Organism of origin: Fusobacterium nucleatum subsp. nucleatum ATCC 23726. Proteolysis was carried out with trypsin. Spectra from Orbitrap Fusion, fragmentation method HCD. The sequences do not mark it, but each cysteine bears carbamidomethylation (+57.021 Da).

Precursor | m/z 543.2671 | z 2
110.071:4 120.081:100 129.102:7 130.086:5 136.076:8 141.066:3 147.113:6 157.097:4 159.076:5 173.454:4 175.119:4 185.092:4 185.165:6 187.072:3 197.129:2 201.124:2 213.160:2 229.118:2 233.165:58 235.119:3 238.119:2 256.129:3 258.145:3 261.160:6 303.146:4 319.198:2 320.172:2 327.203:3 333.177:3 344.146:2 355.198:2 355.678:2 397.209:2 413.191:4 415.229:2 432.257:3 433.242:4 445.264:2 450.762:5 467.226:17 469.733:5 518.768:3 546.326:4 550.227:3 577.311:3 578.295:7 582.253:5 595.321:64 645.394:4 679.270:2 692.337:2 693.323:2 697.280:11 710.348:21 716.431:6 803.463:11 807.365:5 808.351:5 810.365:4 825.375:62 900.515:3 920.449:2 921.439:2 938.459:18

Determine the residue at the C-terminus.
Lysine (K).

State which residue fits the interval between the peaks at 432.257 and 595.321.
The spacing of 163.064 matches tyrosine (Y), whose residue mass is 163.063.

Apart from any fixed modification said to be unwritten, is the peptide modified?
No, none to report.

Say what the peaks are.
m/z 147.113: y(1) +K
m/z 432.257: y(3) +RE
m/z 595.321: y(4) +Y
m/z 710.348: y(5) +D
m/z 355.678: y(5)^2+
m/z 825.375: y(6) +D
m/z 413.191: y(6)^2+
m/z 938.459: y(7) +L
m/z 469.733: y(7)^2+
m/z 261.160: b(2) +FL
m/z 129.102: y(1)-H2O
m/z 130.086: y(1)-NH3
m/z 258.145: y(2)-H2O
m/z 415.229: y(3)-NH3
m/z 577.311: y(4)-H2O
m/z 578.295: y(4)-NH3
m/z 692.337: y(5)-H2O
m/z 693.323: y(5)-NH3
m/z 807.365: y(6)-H2O
m/z 808.351: y(6)-NH3
m/z 920.449: y(7)-H2O
m/z 921.439: y(7)-NH3
m/z 233.165: a(2)
m/z 201.124: internal LD-CO
m/z 229.118: internal LD
m/z 320.172: internal YR
m/z 344.146: internal LDD
m/z 550.227: internal DDYR
m/z 120.081: imm(F)
m/z 136.076: imm(Y)

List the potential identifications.
FLDDYREK
Confidence: 99%

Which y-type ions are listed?
y1, y3, y4, y5, y6 and y7.

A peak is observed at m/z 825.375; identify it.
The peak at m/z 825.375 is y(6): the last 6 residues (DDYREK), charge 1+.

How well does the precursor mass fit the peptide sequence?
The theoretical m/z is 543.2667, which gives an error of +0.7 ppm.

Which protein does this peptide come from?
Pyruvate, phosphate dikinase (ppdK, D5RDT8), residues 761 to 768.